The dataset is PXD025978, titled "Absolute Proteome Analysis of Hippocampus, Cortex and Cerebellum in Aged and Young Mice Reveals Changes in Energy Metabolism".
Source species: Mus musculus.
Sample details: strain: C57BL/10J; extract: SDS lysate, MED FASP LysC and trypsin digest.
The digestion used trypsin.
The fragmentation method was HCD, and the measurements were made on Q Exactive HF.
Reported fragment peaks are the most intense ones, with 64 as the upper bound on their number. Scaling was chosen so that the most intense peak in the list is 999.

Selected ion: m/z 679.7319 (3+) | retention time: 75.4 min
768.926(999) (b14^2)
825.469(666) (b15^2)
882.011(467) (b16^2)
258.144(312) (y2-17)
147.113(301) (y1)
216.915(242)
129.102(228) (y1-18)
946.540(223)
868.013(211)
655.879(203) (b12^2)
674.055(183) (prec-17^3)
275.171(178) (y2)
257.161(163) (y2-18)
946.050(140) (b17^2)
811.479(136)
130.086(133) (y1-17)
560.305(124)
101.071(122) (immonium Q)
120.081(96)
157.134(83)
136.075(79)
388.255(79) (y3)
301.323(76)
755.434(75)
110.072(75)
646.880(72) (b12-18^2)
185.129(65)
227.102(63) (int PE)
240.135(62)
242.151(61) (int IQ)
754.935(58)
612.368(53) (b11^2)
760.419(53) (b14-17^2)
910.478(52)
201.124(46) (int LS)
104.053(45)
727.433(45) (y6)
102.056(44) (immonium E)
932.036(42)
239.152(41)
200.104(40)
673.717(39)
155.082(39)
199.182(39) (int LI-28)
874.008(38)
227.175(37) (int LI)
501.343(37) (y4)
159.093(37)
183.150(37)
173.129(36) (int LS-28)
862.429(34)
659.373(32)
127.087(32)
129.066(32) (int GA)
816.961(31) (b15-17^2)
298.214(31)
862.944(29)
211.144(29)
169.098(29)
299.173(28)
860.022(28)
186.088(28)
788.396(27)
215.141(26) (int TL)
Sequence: NRIERVLGATLSPELIQK
Match probability: 90%
Molecular formula: C89H157N27O27 | Precursor mass error: -0.2 ppm | Share of listed intensity explained: 67% | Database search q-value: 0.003 | Taxon: Mus musculus | Neutral mass: 2036.174 Da | Residues whose order the peaks leave open: N1-L11, P13-E14